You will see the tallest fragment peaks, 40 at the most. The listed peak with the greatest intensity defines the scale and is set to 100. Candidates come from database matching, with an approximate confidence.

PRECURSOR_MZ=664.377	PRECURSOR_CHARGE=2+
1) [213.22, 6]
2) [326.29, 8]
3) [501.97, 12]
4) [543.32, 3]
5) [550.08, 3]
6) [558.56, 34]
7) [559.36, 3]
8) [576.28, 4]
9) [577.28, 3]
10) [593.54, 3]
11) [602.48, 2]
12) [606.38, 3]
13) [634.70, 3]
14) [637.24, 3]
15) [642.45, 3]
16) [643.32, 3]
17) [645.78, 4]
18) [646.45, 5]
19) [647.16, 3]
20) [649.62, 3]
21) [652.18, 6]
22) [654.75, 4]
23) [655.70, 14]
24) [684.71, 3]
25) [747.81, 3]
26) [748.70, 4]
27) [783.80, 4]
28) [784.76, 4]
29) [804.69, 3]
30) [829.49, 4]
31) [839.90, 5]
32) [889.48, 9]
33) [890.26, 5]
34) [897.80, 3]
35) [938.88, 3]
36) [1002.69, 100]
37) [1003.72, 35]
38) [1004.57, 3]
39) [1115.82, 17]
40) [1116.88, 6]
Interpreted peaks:
- 602.48: y5
- 1002.69: y9
- 501.97: y9(2+)
- 1115.82: y10
- 558.56: y10(2+)
- 213.22: b2
- 326.29: b3
- 655.70: parent-18(2+)
- 1003.72: y9+i
- 1116.88: y10+i
Candidate peptides:
1) IVIPDSTVLENK	90%
Chemical formula: C59H102N14O20
Explained intensity: 68%
Precursor neutral mass: 1326.739 Da

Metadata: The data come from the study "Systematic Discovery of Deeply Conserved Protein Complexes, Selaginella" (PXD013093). Sample: Selaginella moellendorffii. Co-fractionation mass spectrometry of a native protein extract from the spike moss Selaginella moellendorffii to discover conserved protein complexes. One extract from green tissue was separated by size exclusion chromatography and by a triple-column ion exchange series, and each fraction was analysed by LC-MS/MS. Conditions of this sample: run type: fraction series; material: green tissue; extract: native protein extract, size exclusion chromatography; fraction: SEC fraction 06. Digestion enzyme: trypsin. Spectra were acquired on Orbitrap Fusion Lumos. Fragments were measured at unit resolution, so match them within 0.5 m/z.